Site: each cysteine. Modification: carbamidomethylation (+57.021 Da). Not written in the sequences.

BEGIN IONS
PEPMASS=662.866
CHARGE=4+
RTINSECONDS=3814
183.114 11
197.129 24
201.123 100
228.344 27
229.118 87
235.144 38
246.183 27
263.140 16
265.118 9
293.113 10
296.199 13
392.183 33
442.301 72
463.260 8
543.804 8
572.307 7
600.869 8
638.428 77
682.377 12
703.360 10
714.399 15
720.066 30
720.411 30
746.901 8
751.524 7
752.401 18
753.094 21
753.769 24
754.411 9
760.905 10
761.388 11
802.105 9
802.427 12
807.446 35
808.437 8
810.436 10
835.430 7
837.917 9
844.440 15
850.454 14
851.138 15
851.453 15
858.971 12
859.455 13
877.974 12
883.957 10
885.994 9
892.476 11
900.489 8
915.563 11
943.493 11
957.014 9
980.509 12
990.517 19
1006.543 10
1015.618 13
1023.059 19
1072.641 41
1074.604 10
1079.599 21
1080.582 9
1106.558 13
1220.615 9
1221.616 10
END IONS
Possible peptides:
1. VEYVIGRYPQENKGTYIPVPVVK [near certain]
Modified residues: none
Theoretical neutral mass: 2647.4374 Da
Share of listed intensity explained: 61%
Bonds covered: 13 of 22
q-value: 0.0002
Source protein: Coagulation factor XIII A chain (F13a1, Q8BH61)
Species: Mus musculus
Neutral mass: 2647.435 Da
Residues whose order the peaks leave open: G6-Y8, P9-N12, T15-I17, P20-V21, V22-K23
Peak assignments:
* 197.129 = int(PV)
* 201.123 = a2
* 229.118 = b2
* 235.144 = int(YV-CO)
* 246.183 = y2
* 263.140 = int(YV)
* 265.118 = int(TY)
* 293.113 = int(EY)
* 296.199 = int(VPV)
* 392.183 = b3
* 442.301 = y4
* 600.869 = y11(2+)
* 638.428 = y6
* 682.377 = y18(3+)
* 703.360 = b18(3+)
* 720.066 = y19(3+)
* 753.094 = y20(3+)
* 807.446 = y21(3+)
* 850.454 = y22(3+)
* 980.509 = b8
* 1015.618 = y9
* 1023.059 = y18(2+)
* 1072.641 = y10
* 1079.599 = y19(2+)

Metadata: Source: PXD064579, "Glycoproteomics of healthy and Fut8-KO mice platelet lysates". The sample under study is from Mus musculus. Proteins were subjected to digestion with trypsin. Setup: Orbitrap Exploris 480, HCD.